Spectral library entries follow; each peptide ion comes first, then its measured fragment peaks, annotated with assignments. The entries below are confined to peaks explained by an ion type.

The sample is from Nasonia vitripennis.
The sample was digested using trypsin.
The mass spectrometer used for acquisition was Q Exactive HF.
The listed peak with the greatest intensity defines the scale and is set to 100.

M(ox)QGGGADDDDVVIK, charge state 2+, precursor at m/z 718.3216
• (129.102,100) y1-H2O
• (1160.542,62) y12
• (147.112,51) y1
• (276.101,39) b2
• (260.196,27) y2
• (918.438,23) y8
• (130.086,22) y1-NH3
• (359.264,19) y3
• (1103.521,18) y11
• (259.072,17) b2-NH3
• (212.103,13) b2-CH4SO
• (1046.495,13) y10
• (803.415,13) y7
• (458.333,13) y4
• (333.122,12) b3
• (101.071,10) imm. Q
Match confidence: 99%

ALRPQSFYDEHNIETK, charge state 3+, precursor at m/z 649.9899
• (729.838,100) b12²⁺
• (248.160,97) y2
• (1078.526,87) b9
• (800.439,61) b7
• (136.075,61) imm. Y
• (1207.568,59) b10
• (850.903,49) b14²⁺
• (653.368,49) b6
• (147.112,44) y1
• (604.329,41) y5
• (672.819,36) b11²⁺
• (985.455,36) y8
• (786.379,31) b13²⁺
• (426.713,31) y7-H2O²⁺
• (741.394,28) y6
• (341.227,24) b3
• (772.441,21) a7
• (371.198,21) y6²⁺
• (230.150,19) y2-H2O
• (586.325,18) y5-H2O
• (643.983,18) parent-H2O³⁺
• (1148.511,18) y9
• (359.188,18) y3-H2O
• (870.423,17) y7
• (963.490,17) b8
• (566.334,15) b5
• (435.717,14) y7²⁺
• (327.186,14) b6²⁺
Match confidence: 99%

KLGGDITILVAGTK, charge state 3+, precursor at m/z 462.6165
• (588.370,100) y6
• (475.286,80) y5
• (376.218,69) y4
• (129.102,52) y1-H2O
• (685.386,51) b7
• (667.376,41) b7-H2O
• (584.339,35) b6
• (305.182,35) y3
• (798.464,31) b8
• (701.452,29) y7
• (147.112,27) y1
• (471.252,26) b5
• (199.180,18) internal IL-CO
• (143.117,15) internal LG-CO
• (171.112,13) internal LG
• (227.174,12) internal IL
• (130.086,11) y1-NH3
• (248.159,11) y2
Match confidence: 99%

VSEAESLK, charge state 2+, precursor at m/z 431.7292
• (72.081,100) imm. V
• (86.097,40) imm. L/I
• (129.102,36) y1-H2O
• (159.113,26) a2
• (147.113,16) y1
• (187.107,15) b2
• (84.081,14) imm. K-NH3
• (676.340,11) y6
• (763.386,11) y7
• (547.306,10) y5
• (102.055,8) imm. E
• (130.086,8) y1-NH3
• (201.123,7) internal SL
• (347.227,7) y3
• (260.195,7) y2
• (169.097,4) b2-H2O
• (217.082,4) internal SE
Match confidence: 99%